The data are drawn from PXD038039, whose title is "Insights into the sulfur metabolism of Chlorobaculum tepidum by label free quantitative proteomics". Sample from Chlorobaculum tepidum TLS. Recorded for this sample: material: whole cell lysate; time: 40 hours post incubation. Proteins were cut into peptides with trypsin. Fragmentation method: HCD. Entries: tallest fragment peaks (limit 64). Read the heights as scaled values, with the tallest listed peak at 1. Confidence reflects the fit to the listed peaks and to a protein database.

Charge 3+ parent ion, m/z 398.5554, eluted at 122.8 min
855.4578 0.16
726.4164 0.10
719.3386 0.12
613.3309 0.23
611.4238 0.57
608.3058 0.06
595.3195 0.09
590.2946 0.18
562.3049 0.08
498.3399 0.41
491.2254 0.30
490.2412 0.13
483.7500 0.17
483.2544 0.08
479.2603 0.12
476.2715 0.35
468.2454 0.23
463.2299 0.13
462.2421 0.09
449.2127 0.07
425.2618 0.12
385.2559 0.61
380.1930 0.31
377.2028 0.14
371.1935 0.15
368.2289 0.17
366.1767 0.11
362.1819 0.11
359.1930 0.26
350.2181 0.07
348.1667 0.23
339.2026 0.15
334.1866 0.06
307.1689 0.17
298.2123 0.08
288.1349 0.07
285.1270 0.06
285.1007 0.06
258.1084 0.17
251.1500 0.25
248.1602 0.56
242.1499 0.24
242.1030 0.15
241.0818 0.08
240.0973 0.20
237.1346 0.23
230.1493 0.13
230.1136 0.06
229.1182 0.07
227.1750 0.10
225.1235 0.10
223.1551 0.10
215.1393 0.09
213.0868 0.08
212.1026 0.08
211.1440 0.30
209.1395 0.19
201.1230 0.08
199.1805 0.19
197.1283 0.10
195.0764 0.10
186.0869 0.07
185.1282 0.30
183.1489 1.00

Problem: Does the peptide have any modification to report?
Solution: None to report.

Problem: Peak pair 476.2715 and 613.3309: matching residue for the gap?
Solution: Difference 137.0594, in line with histidine (H) (residue mass 137.0589).

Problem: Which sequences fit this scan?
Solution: PLQEIHVETK - very high, 99%

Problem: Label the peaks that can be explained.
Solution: 248.16 [y2 +TK], 377.20 [y3 +E], 476.27 [y4 +V], 613.33 [y5 +H], 307.17 [y5(2+)], 726.42 [y6 +I], 855.46 [y7 +E], 211.14 [b2 +PL], 339.20 [b3 +Q], 468.25 [b4 +E], 230.15 [y2-18], 359.19 [y3-18], 595.32 [y5-18], 483.25 [y8-18(2+)], 483.75 [y8-17(2+)], 183.15 [a2], 348.17 [internal HVE-18], 350.22 [internal IHV], 362.18 [internal EIH-18], 366.18 [internal HVE], 371.19 [internal LQE], 380.19 [internal EIH], 479.26 [internal EIHV]

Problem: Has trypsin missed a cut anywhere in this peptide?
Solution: No site was missed.

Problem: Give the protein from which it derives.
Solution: Methylthioribose-1-phosphate isomerase (mtnA, Q8KBH1), residues 21 to 30.

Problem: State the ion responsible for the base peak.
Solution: m/z 183.1489 represents a2, namely the first 2 residues (PL), charge 1+, minus CO.